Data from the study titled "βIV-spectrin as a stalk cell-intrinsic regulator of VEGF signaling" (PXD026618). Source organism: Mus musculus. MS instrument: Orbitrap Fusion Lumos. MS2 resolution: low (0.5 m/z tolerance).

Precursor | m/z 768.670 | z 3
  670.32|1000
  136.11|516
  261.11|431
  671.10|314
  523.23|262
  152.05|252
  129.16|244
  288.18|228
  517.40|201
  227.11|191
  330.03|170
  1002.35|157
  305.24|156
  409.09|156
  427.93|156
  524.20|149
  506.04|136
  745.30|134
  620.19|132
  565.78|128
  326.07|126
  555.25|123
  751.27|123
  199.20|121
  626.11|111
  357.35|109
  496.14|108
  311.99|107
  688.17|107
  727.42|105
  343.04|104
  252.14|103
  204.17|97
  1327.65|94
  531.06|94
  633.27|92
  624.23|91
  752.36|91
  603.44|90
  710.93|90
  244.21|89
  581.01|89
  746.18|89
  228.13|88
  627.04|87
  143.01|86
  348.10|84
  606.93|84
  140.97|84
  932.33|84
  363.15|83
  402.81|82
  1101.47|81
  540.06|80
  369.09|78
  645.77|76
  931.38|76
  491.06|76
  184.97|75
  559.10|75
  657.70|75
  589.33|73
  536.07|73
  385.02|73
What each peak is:
| m/z | ion |
|---|---|
| 129.16 | y1-H2O |
| 143.01 | b2 |
| 204.17 | y2 |
| 305.24 | y3 |
| 409.09 | b4 |
| 491.06 | y5 |
| 523.23 | b5 |
| 620.19 | b6 |
| 645.77 | y19-H3PO4³⁺ |
| 657.70 | b13-H2O²⁺ |
| 745.30 | y8-H3PO4 |
| 751.27 | b7 |
| 931.38 | y10-H3PO4 |
| 1002.35 | y11-H3PO4 or b20-H3PO4²⁺ |
| 1101.47 | y12-H3PO4 |
Match: AAEHNPMKPEVAGEGS(ph)QGETGK
Posterior probability: 0.95
Modified residues: phosphorylation on S16
Backbone bonds with an ion: 8 of 21
Protein: Speckle targeted PIP5K1A-regulated poly(A) polymerase (Tut1, Q8R3F9)
Precursor neutral mass: 2302.988 Da